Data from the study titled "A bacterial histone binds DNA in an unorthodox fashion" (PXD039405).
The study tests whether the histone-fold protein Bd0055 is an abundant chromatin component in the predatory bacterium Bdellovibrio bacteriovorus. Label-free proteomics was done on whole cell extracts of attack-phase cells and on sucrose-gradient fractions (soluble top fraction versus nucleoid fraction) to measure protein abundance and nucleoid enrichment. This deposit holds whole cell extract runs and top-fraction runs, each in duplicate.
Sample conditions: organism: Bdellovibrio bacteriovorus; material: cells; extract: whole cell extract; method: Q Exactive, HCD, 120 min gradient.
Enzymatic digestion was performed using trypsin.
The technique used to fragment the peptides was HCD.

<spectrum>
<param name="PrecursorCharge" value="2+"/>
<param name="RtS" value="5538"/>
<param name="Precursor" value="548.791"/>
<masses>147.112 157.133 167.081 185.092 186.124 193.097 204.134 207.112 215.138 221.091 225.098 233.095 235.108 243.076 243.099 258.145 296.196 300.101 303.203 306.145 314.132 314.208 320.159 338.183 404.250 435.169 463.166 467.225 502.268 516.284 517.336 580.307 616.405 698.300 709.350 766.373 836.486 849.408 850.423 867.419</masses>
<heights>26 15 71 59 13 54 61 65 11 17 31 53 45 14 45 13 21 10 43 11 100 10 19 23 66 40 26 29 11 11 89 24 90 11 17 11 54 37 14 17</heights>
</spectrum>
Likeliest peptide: EMGYVLTVGK
Posterior probability: 99%
Also possible: nothing close
Modified residues: none; Intensity explained: 43%; Bond coverage: 7 of 9; From protein: TolR protein (B9G79_14320, A0A1Z3NB33); Precursor neutral mass: 1095.567 Da
Ions assigned:
147.112  y1
186.124  y2-H2O
204.134  y2
233.095  a2
258.145  int TVG
296.196  int VLT-H2O
300.101  b3-H2O
303.203  y3
314.208  int VLT
320.159  int GYV
404.250  y4
463.166  b4-H2O
517.336  y5
616.405  y6
836.486  y8